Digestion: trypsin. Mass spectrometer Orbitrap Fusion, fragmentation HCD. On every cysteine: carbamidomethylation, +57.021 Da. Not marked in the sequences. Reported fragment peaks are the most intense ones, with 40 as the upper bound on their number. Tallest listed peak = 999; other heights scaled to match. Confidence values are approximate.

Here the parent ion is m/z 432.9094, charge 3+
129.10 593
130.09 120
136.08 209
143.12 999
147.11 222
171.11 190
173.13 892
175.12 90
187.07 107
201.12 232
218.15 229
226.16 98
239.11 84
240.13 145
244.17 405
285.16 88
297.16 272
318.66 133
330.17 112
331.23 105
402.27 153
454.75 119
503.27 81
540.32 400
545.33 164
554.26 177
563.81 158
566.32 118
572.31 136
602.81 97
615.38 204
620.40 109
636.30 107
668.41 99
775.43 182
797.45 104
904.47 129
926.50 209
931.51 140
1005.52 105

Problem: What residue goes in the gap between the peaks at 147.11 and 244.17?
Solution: A gap of 97.06 fits proline (P), residue mass 97.05.

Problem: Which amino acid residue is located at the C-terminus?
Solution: K, lysine.

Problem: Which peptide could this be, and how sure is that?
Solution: AVSIEEKPAQPK
How sure: secure, 99%
Also possible: -

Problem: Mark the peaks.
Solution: y(1)-H2O at 129.10, y(1)-NH3 at 130.09, a(2) at 143.12, y(1) at 147.11, b(2) at 171.11, y(2)-H2O at 226.16, b(3)-H2O at 240.13, y(2) at 244.17, int PAQ at 297.16, int SIE at 330.17, y(5) at 540.32, y(10)(2+) at 563.81, y(6) at 668.41, y(7) at 797.45, y(8) at 926.50